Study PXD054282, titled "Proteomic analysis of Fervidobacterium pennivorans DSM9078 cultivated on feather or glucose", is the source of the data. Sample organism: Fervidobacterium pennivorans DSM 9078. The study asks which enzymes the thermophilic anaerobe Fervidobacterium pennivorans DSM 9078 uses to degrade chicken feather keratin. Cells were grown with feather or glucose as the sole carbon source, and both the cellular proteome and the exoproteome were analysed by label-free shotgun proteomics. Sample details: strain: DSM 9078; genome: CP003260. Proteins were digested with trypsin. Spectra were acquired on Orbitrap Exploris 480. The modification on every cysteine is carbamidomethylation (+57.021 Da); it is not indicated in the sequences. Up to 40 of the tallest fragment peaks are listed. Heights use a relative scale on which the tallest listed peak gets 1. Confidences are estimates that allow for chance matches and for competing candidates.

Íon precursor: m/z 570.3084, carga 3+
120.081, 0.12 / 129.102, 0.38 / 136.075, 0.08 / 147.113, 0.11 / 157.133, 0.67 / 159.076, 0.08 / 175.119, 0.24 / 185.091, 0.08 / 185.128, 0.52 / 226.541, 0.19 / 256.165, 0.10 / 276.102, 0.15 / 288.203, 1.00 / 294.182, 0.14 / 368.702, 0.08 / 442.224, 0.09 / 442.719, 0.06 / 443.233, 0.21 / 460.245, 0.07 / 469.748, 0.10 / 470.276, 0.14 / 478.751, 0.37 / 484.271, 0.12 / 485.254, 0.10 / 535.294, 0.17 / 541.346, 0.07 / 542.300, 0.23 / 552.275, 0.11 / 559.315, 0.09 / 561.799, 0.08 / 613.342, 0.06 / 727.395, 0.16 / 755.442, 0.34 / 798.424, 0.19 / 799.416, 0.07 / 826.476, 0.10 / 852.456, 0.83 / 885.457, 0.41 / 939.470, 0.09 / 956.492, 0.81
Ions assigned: 175.119: y1, 256.165: internal VVG, 368.702: b6++, 442.224: b7++, 443.233: y4-NH3, 460.245: y4, 478.751: y9-NH3++, 542.300: y5-NH3, 559.315: y5, 755.442: y7, 826.476: y8, 956.492: y9-NH3
Best hit: KVEIEHM(ox)APVVVGER (prob. 70%)